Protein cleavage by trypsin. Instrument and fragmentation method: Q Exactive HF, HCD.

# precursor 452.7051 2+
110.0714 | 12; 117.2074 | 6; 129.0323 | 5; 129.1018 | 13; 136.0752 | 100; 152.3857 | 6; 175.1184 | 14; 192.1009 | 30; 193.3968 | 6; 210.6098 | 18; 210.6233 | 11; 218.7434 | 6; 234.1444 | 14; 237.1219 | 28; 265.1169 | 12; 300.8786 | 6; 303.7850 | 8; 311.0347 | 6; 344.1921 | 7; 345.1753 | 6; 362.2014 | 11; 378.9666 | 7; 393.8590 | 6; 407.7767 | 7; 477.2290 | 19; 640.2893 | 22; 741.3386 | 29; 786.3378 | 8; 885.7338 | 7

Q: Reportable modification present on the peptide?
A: Nope.

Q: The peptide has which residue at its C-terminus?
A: Lysine (K).

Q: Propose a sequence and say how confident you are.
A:
1) YTYDQSK, probability 99%

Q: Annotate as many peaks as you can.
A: 234.1444 is y2; 362.2014 is y3; 477.2290 is y4; 640.2893 is y5; 741.3386 is y6; 265.1169 is b2; 129.1018 is y1-18; 344.1921 is y3-18; 345.1753 is y3-17; 237.1219 is a2; 136.0752 is Imm-Y

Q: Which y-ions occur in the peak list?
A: y2, y3, y4, y5 and y6.

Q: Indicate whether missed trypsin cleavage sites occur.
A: No site was missed.